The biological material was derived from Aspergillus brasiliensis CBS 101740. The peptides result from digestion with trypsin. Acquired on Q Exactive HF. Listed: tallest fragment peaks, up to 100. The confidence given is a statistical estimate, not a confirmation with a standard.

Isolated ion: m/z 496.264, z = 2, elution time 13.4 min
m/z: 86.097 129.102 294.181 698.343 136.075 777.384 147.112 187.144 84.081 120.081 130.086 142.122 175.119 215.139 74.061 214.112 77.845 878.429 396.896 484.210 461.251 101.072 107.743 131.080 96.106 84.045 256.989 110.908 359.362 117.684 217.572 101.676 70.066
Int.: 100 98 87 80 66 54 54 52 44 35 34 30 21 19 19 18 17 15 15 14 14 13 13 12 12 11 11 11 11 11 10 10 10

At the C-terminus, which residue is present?
That is lysine (K).

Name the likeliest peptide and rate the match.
{"ITPRDDFK": "highly likely"}

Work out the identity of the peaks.
147.112 → y1 +K
294.181 → y2 +F
777.384 → y6
878.429 → y7 +T
215.139 → b2 +IT
698.343 → b6
129.102 → y1-H2O
130.086 → y1-NH3
187.144 → a2
484.210 → int. PRDD
70.066 → Imm-P
74.061 → Imm-T
84.081 → Imm-K-NH3
86.097 → Imm-L/I
120.081 → Imm-F

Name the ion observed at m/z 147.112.
m/z 147.112 = y1; the last residue (K), charge 1+.

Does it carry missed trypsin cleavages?
Missed cleavages: 1; C-terminal to R4.